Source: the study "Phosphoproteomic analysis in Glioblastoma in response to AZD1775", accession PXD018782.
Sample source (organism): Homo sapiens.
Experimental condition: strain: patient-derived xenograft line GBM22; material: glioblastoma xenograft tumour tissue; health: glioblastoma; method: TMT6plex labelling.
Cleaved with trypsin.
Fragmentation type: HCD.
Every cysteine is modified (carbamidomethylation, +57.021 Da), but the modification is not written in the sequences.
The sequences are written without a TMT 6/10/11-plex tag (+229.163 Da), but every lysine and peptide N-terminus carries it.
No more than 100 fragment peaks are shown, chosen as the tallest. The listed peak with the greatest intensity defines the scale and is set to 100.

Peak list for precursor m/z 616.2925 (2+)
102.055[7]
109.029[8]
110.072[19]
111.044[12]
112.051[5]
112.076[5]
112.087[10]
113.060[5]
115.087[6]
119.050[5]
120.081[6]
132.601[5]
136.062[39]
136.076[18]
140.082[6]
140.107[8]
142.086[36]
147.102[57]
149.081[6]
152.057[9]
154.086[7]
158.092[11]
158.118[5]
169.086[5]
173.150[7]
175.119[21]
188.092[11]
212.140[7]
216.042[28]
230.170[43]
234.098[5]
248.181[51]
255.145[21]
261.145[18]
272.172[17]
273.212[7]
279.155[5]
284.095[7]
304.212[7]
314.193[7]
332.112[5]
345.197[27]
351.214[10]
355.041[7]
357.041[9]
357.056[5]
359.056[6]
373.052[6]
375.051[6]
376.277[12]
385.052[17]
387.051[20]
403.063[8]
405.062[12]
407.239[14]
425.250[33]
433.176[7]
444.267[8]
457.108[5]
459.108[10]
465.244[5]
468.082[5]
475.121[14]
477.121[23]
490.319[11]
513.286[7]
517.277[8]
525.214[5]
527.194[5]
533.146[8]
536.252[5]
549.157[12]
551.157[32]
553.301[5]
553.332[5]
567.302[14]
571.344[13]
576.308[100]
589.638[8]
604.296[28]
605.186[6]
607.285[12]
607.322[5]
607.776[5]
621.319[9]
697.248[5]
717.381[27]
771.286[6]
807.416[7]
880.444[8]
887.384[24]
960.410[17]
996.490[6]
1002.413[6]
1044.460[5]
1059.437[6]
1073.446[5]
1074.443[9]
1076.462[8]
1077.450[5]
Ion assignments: 175.119 -> y1 | 272.172 -> y2 | 887.384 -> y6 | 345.197 -> b1 | 444.267 -> b2 | 604.296 -> b3 | 717.381 -> b4 | 960.410 -> b5 | 158.092 -> y1-NH3 | 255.145 -> y2-NH3 | 771.286 -> y5-NH3 | 567.302 -> p-H3PO4^2+ | 607.285 -> p-H2O^2+ | 607.776 -> p-NH3^2+ | 112.087 -> R-NH3 immonium | 136.076 -> Y immonium | 216.042 -> Y(ph) immonium | 230.170 -> cleaved tag
Rank 1: DVCLY(ph)PR (0.99)
PTMs: phosphorylation on Y5
Elemental formula: C48[13C]4H84N12[15N]O17PS
Monoisotopic mass: 1230.5671 Da
Precursor error: +2.7 ppm
Share of listed intensity explained: 26%
Bonds covered: 6 of 6
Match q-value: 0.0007
Protein: Asparagine--tRNA ligase, cytoplasmic (NARS1, O43776)
Protein positions: 535-541
Observed mass: 1230.570 Da
Stretches of unproven order: none